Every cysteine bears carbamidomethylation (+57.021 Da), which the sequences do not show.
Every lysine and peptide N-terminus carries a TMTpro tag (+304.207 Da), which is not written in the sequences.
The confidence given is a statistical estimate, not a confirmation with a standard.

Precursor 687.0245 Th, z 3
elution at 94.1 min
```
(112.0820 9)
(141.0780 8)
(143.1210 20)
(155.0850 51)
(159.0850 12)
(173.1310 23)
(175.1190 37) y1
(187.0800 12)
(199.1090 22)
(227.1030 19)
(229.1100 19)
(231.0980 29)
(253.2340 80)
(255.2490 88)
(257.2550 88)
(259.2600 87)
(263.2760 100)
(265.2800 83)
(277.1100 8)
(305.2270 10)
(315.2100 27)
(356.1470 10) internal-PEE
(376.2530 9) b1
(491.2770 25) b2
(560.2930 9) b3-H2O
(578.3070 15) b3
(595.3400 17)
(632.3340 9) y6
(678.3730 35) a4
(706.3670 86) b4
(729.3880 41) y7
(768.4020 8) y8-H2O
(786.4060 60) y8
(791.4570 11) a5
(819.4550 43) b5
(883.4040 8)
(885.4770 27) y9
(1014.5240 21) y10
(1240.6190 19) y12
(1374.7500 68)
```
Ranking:
1) ADSQIPEEVGPGEASLR, 99%
Modifications: only the fixed ones | Elemental formula: C81[13C]7H144N22[15N]2O32 | Observed mass: 2058.052 Da

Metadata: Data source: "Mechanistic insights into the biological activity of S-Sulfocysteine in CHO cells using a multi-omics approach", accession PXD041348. The sample was obtained from Cricetulus griseus. Sample conditions: run type: fraction series; strain: CHO-K1 GS; material: cells; extract: tryptic peptides, high pH reversed-phase fraction; fraction: fraction 1. Protease for the digest: trypsin. The peptides were measured on timsTOF Pro.